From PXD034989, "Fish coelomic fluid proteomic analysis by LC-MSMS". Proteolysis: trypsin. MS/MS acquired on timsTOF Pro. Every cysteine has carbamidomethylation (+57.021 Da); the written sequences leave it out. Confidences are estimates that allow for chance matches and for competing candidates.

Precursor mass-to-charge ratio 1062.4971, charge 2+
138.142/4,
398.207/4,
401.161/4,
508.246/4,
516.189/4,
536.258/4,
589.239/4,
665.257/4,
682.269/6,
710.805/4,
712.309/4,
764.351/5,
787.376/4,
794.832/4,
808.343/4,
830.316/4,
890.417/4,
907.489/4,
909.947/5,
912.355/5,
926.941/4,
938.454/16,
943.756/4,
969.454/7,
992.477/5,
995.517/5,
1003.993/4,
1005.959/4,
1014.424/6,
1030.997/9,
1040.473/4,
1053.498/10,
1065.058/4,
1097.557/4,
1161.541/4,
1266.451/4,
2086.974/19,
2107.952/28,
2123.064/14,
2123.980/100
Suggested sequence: SYGGWMM[Oxidation]SLTSSVNSM[Oxidation]LLK, 0.55
Fragment annotation: 682.27 b6 | 787.38 y14(2+) | 907.49 y8 | 1053.50 parent-18(2+) | 2123.98 parent